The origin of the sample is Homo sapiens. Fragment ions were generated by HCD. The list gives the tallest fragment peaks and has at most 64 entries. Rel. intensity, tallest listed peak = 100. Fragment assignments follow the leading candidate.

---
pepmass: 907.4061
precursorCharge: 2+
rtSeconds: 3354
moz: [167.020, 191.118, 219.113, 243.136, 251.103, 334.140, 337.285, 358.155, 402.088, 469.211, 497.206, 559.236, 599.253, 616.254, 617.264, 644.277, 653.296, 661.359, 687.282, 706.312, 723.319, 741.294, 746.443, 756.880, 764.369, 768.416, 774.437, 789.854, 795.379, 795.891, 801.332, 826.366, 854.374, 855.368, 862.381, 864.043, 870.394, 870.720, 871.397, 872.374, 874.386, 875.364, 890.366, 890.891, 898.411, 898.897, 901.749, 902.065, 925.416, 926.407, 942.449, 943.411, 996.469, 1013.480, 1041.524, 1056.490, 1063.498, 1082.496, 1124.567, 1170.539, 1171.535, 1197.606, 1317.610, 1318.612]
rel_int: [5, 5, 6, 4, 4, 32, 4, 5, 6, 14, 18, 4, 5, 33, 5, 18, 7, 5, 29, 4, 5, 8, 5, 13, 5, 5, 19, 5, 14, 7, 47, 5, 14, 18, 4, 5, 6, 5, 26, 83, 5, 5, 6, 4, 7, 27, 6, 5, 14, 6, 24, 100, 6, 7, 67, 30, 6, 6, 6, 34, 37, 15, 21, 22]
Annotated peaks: a(2) = 191.118 | b(2) = 219.113 | b(3) = 334.140 | y(3) = 358.155 | a(4) = 469.211 | b(4) = 497.206 | y(5) = 559.236 | y(6) = 616.254 | b(5) = 644.277 | y(7) = 687.282 | b(6)-NH3 = 741.294 | y(8) = 801.332 | b(7)-NH3 = 854.374 | b(7) = 871.397 | y(9) = 872.374 | p-H2O 2+ = 898.411 | p-NH3 2+ = 898.897 | b(8)-NH3 = 925.416 | b(8) = 942.449 | y(10) = 943.411 | b(9) = 1013.480 | y(11) = 1056.490 | y(12) = 1170.539 | y(12) M+1 = 1171.535 | y(13) = 1317.610 | y(13) M+1 = 1318.612
Best candidate: AFDYFNLAANAGNSHAM, 99%
Modifications: none
Chemical formula: C80H112N22O25S
Calculated monoisotopic mass: 1812.7890 Da
Protein: Protein sel-1 homolog 1 (SEL1L, Q9UBV2)
Measured neutral mass: 1812.798 Da
Order not shown by the fragments: A1-F2, N13-S14, H15-M17